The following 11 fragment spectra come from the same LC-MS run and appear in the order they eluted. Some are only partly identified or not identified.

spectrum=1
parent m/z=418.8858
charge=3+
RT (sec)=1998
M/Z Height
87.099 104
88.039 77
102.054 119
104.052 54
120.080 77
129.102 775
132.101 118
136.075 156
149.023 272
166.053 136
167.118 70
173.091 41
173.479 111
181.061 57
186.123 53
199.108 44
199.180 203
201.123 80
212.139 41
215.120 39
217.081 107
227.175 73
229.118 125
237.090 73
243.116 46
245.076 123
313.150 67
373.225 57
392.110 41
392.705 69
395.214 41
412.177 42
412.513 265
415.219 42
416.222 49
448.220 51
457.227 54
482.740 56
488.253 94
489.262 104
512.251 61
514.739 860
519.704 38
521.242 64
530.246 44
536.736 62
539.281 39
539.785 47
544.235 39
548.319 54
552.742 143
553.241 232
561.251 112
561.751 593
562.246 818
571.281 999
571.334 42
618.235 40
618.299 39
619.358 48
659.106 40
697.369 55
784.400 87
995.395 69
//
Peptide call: ILDESGKKFAM(ox)
Match confidence: 99%
Alternatives: nothing close
What each peak is: imm(D) (88.039) | imm(E) (102.054) | imm(M) (104.052) | imm(F) (120.080) | y1+ (166.053) | y2-CH4SO+ (173.091) | a2+ (199.180) | b2+ (227.175) | y2+ (237.090) | y7++ (392.705) | y8-H2O++ (448.220) | y8++ (457.227) | y9-CH4SO++ (482.740) | y4+ (512.251) | y9++ (514.739) | y10-CH4SO++ (539.281) | y10-CH4SO++ M+1 (539.785) | y10++ (571.281) | y6+ (697.369) | y7+ (784.400)

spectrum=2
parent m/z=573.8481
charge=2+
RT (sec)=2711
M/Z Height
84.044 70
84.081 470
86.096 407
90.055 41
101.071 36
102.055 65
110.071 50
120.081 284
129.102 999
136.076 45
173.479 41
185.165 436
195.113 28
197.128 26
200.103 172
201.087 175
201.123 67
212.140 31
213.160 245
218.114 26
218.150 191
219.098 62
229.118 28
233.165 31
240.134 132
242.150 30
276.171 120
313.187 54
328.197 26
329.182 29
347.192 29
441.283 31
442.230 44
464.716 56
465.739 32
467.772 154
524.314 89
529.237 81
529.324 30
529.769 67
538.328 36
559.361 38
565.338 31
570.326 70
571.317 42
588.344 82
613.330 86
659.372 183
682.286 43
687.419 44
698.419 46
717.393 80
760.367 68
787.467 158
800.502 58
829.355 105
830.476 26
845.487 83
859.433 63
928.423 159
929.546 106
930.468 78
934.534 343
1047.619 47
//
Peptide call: VLFKAQLEKA
Match confidence: 99%
Alternatives: nothing close
What each peak is: imm(E-H2O) (84.044) | imm(K-NH3) (84.081) | imm(L/I) (86.096) | y1+ (90.055) | imm(Q) (101.071) | imm(E) (102.055) | imm(F) (120.081) | a2+ (185.165) | internal AQ (200.103) | y2-NH3+ (201.123) | b2+ (213.160) | y2+ (218.150) | internal QL (242.150) | internal FK (276.171) | internal AQL (313.187) | internal KAQ (328.197) | y3-H2O+ (329.182) | y3+ (347.192) | internal KAQL (441.283) | internal AQLE (442.230) | y8++ (467.772) | y9++ (524.314) | b9++ (529.324) | b5+ (559.361) | p-NH3++ (565.338) | y5-H2O+ (570.326) | y6+ (659.372) | b6+ (687.419) | y7+ (787.467) | b7+ (800.502) | b8+ (929.546) | y8+ (934.534) | y9+ (1047.619)
Further peaks fit a co-eluting peptide: RLIDDM(ox)VAQA, charge 2, m/z 574.29; its peaks: y2+ (218.114) | b5+ (613.330) | b6+ (760.367) | b7+ (859.433) | b8+ (930.468)

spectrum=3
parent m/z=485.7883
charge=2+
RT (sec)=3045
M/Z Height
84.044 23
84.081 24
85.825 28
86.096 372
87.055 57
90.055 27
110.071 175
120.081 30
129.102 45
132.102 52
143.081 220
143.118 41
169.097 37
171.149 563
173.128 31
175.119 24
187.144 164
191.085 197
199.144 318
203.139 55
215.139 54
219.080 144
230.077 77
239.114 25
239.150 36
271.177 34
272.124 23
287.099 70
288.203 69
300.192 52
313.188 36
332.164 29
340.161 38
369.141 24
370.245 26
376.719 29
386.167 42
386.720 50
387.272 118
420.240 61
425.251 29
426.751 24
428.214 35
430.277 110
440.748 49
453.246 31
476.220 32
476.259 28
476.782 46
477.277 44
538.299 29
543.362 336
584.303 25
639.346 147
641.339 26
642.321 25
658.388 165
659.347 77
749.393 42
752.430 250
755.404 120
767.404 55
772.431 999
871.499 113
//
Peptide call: VVNDGVVRL
Match confidence: 99%
Alternatives: nothing close
What each peak is: imm(L/I) (86.096) | imm(N) (87.055) | y1+ (132.102) | a2+ (171.149) | b2+ (199.144) | internal ND (230.077) | y2-NH3+ (271.177) | internal DGV (272.124) | internal NDG (287.099) | y2+ (288.203) | b3+ (313.188) | y3-NH3+ (370.245) | internal VNDG (386.167) | y7++ (386.720) | y3+ (387.272) | b8++ (420.240) | b4+ (428.214) | p-H2O++ (476.782) | p-NH3++ (477.277) | y5+ (543.362) | b6+ (584.303) | y6+ (658.388) | y7-NH3+ (755.404) | y7+ (772.431) | y8+ (871.499)

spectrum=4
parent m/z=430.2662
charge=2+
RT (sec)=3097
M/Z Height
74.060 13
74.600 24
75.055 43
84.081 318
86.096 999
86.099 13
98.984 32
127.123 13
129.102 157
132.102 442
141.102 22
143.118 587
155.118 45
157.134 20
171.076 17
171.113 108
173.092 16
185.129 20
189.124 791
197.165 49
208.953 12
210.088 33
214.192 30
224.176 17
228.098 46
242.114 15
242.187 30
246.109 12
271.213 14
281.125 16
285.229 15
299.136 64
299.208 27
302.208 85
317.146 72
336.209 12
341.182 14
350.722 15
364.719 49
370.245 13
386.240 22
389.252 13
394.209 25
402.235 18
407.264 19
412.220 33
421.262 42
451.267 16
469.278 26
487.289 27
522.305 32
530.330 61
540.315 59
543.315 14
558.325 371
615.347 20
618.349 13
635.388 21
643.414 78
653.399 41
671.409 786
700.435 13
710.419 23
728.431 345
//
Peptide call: KLGSTAIGI
Match confidence: 99%
Alternatives: nothing close
What each peak is: imm(T) (74.060) | imm(K-NH3) (84.081) | imm(L/I) (86.096) | y1+ (132.102) | internal AI-CO (157.134) | y2-H2O+ (171.113) | internal TA (173.092) | internal AI (185.129) | y2+ (189.124) | a2+ (214.192) | b2-H2O+ (224.176) | internal GST-H2O (228.098) | b2+ (242.187) | internal GST (246.109) | a3+ (271.213) | b3+ (299.208) | y3+ (302.208) | internal GSTA (317.146) | b7++ (336.209) | b8++ (364.719) | b4+ (386.240) | p-H2O++ (421.262) | b5-H2O+ (469.278) | b5+ (487.289) | a6+ (530.330) | b6-H2O+ (540.315) | y6-H2O+ (543.315) | b6+ (558.325) | y7+ (618.349) | a7+ (643.414) | b7-H2O+ (653.399) | b7+ (671.409) | a8+ (700.435) | b8-H2O+ (710.419) | b8+ (728.431)

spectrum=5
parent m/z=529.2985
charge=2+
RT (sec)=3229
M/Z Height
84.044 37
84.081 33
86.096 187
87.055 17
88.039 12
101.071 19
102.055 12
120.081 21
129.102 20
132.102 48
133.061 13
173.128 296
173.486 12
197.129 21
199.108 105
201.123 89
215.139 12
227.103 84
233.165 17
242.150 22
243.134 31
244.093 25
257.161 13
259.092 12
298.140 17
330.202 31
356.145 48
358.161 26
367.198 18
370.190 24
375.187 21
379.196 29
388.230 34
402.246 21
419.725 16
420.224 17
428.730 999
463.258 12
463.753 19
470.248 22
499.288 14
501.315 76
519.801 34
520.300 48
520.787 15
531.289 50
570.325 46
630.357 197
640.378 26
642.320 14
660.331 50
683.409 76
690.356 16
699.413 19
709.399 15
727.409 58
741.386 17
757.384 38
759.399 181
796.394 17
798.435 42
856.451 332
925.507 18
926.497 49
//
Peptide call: KQLEAIDQL
Match confidence: 99%
Alternatives: nothing close
What each peak is: imm(E-H2O) (84.044) | imm(K-NH3) (84.081) | imm(L/I) (86.096) | imm(D) (88.039) | imm(Q) (101.071) | imm(E) (102.055) | y1+ (132.102) | y2-H2O+ (242.150) | y2-NH3+ (243.134) | b2+ (257.161) | y3-NH3+ (358.161) | y3+ (375.187) | b8++ (463.753) | b4+ (499.288) | p-NH3++ (520.787) | b5+ (570.325) | b6+ (683.409) | b7+ (798.435) | b8+ (926.497)
Further peaks fit a co-eluting peptide: SLPEELNRV, charge 2, m/z 528.79; its peaks: b2+ (201.123) | y3+ (388.230) | y4+ (501.315) | y5+ (630.357) | y6+ (759.399) | y7+ (856.451)

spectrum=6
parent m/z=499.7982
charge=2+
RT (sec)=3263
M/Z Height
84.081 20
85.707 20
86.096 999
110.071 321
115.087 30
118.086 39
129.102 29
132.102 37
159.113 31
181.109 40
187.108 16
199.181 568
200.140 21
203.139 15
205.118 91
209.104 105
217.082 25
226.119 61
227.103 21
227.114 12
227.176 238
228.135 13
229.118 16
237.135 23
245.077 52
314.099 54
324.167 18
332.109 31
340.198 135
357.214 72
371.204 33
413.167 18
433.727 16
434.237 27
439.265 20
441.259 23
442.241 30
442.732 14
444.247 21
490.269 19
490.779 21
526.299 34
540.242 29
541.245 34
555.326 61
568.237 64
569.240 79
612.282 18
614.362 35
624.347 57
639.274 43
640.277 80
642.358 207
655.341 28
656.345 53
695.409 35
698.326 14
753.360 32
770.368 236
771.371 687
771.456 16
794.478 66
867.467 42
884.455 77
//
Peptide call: unassigned
A peptide near this m/z would explain some peaks: LIDESVHAL, charge 2, m/z 498.77; its peaks: y1+ (132.102) | y2+ (203.139) | b2+ (227.176) | y3+ (340.198) | y4+ (439.265) | y5+ (526.299) | y6+ (655.341) | y7+ (770.368)

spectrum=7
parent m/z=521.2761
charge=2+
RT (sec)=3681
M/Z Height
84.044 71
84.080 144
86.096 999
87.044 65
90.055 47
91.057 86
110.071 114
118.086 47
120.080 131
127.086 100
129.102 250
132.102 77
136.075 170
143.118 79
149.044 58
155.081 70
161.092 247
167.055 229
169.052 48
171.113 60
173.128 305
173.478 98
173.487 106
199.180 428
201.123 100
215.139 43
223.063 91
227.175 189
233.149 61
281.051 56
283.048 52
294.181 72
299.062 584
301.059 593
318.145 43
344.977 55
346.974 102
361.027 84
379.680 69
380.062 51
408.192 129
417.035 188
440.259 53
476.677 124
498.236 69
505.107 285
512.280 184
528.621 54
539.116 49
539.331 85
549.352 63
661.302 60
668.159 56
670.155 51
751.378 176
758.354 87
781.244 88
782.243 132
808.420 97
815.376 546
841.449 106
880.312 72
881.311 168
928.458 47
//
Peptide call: LLGPYGM(ox)KF
Match confidence: 98%
Alternatives: nothing close
What each peak is: imm(K-NH3) (84.080) | imm(L/I) (86.096) | imm(F) (120.080) | imm(Y) (136.075) | a2+ (199.180) | b2+ (227.175) | y2+ (294.181) | internal GPY (318.145) | y6++ (379.680) | y7++ (408.192) | y4+ (498.236) | y5+ (661.302) | y7-CH4SO+ (751.378) | y6+ (758.354) | y7+ (815.376) | y8+ (928.458)

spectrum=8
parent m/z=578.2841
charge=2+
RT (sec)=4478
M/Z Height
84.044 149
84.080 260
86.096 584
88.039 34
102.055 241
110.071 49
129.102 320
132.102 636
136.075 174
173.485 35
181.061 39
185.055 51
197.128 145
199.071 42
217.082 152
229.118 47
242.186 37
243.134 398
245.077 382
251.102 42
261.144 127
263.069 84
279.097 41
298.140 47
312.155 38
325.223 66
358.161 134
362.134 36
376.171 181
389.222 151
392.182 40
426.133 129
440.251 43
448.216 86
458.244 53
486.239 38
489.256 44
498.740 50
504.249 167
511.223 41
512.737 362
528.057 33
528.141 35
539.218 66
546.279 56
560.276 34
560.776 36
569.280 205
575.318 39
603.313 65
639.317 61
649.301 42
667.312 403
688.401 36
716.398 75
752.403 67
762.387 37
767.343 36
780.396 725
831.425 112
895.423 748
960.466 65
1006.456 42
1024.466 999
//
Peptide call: KLM(ox)DYIDEL
Match confidence: 99%
Alternatives: nothing close
What each peak is: imm(E-H2O) (84.044) | imm(K-NH3) (84.080) | imm(L/I) (86.096) | imm(D) (88.039) | imm(E) (102.055) | y1+ (132.102) | imm(Y) (136.075) | internal DE-CO (217.082) | internal ID (229.118) | b2+ (242.186) | y2-H2O+ (243.134) | internal DE (245.077) | internal DY-CO (251.102) | y2+ (261.144) | internal M(ox)D (263.069) | internal DY (279.097) | b3-CH4SO+ (325.223) | y3-H2O+ (358.161) | y3+ (376.171) | b3+ (389.222) | internal DYI (392.182) | internal M(ox)DY (426.133) | b4-CH4SO+ (440.251) | b7++ (448.216) | b4-H2O+ (486.239) | y4+ (489.256) | b4+ (504.249) | b8++ (512.737) | internal LM(ox)DY (539.218) | p-H2O++ (569.280) | b5-CH4SO+ (603.313) | a5+ (639.317) | b5-H2O+ (649.301) | b5+ (667.312) | b6-CH4SO+ (716.398) | a6+ (752.403) | b6-H2O+ (762.387) | y6+ (767.343) | b6+ (780.396) | b7-CH4SO+ (831.425) | b7+ (895.423) | b8-CH4SO+ (960.466) | b8-H2O+ (1006.456) | b8+ (1024.466)

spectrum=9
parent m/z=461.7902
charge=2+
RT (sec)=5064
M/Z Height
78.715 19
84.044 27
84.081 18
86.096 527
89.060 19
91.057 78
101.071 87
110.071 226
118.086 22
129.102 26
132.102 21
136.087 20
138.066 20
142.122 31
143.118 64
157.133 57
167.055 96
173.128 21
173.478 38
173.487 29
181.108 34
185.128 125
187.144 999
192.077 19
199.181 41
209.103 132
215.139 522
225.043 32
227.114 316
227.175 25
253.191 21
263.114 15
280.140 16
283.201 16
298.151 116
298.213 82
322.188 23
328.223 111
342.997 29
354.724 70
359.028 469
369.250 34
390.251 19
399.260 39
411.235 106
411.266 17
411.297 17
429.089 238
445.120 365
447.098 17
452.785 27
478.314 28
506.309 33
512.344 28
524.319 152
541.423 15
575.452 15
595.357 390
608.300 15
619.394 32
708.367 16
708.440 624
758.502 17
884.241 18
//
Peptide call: TLIALLAHA
Match confidence: 99%
Alternatives: nothing close
What each peak is: imm(L/I) (86.096) | imm(H) (110.071) | internal IA-CO (157.133) | internal IA (185.128) | a2+ (187.144) | internal LI-CO (199.181) | y2-H2O+ (209.103) | b2+ (215.139) | y2+ (227.114) | internal LI (227.175) | y3-H2O+ (280.140) | y3+ (298.151) | internal LIA (298.213) | internal LAH (322.188) | b3+ (328.223) | y7++ (354.724) | internal ALLA (369.250) | b4+ (399.260) | y4+ (411.235) | y8++ (411.266) | internal LIAL (411.297) | p-H2O++ (452.785) | b5+ (512.344) | y5+ (524.319) | y6+ (595.357) | y7+ (708.440)

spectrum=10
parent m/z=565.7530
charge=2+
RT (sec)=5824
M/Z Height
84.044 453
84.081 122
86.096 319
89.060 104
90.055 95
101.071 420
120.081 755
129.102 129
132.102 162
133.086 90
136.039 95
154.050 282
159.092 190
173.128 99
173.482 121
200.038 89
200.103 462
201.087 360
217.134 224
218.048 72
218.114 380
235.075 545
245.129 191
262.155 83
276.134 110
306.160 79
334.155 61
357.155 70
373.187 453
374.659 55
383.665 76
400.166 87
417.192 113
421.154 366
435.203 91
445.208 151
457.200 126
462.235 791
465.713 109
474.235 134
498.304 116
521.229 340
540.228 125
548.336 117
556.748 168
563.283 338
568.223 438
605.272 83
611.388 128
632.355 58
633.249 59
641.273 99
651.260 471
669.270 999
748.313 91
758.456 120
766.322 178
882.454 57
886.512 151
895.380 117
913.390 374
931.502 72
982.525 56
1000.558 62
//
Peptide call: SM(ox)WFTPFQA
Match confidence: 99%
Alternatives: nothing close
What each peak is: imm(Q-NH3) (84.044) | y1+ (90.055) | imm(Q) (101.071) | imm(F) (120.081) | imm(W) (159.092) | y2-H2O+ (200.103) | y2-NH3+ (201.087) | internal PF-CO (217.134) | y2+ (218.114) | b2+ (235.075) | internal PF (245.129) | internal FQ (276.134) | internal WF-CO (306.160) | internal WF (334.155) | b3-CH4SO+ (357.155) | internal PFQ (373.187) | internal WFT-H2O (417.192) | b3+ (421.154) | internal WFT (435.203) | y4-NH3+ (445.208) | y4+ (462.235) | internal TPFQ (474.235) | a4+ (540.228) | p-H2O++ (556.748) | y5+ (563.283) | b4+ (568.223) | b5-CH4SO+ (605.272) | a5+ (641.273) | b5-H2O+ (651.260) | b5+ (669.270) | b6-H2O+ (748.313) | b6+ (766.322) | b7-H2O+ (895.380) | b7+ (913.390)

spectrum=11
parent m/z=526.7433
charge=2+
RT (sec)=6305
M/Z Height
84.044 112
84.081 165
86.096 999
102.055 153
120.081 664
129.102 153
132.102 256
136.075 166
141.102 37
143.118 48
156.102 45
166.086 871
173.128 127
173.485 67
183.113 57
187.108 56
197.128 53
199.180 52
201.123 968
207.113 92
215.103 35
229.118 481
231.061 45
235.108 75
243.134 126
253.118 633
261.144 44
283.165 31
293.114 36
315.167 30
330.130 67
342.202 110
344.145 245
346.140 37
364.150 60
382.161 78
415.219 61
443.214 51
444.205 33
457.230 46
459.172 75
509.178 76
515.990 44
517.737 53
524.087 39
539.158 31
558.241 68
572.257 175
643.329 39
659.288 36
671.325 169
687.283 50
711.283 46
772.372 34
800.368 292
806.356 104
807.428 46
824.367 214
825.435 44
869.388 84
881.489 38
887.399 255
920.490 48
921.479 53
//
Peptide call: DIIDDVESF
Match confidence: 99%
Alternatives: nothing close
What each peak is: imm(E-H2O) (84.044) | imm(L/I) (86.096) | imm(E) (102.055) | imm(F) (120.081) | y1+ (166.086) | internal DV-CO (187.108) | a2+ (201.123) | internal DV (215.103) | b2+ (229.118) | internal DD (231.061) | y2-H2O+ (235.108) | y2+ (253.118) | internal DDV (330.130) | b3+ (342.202) | internal IDD (344.145) | y3-H2O+ (364.150) | y3+ (382.161) | internal IDDV (443.214) | b4+ (457.230) | internal DDVE (459.172) | p-H2O++ (517.737) | b5+ (572.257) | a6+ (643.329) | b6+ (671.325) | y6+ (711.283) | a7+ (772.372) | b7+ (800.368) | y7-H2O+ (806.356) | y7+ (824.367) | b8-H2O+ (869.388) | b8+ (887.399)

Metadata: The sample is from Homo sapiens. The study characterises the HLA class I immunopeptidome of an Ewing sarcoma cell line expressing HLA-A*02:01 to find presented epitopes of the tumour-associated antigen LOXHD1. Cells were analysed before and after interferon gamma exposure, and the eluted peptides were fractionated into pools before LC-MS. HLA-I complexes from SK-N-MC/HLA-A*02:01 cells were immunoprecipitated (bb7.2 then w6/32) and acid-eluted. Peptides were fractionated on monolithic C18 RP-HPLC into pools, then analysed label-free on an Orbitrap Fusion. Recorded for this sample: run type: fraction series; strain: SK-N-MC expressing HLA-A*02:01; material: cells; health: Ewing sarcoma; treatment: interferon gamma; dose: 100 IU/mL; time: 24 h; extract: HLA class I peptides (bb7.2 immunoprecipitation); fraction: 8. Enzyme: none (no digestion step). Tandem mass spectra were obtained on Orbitrap Fusion by means of HCD fragmentation.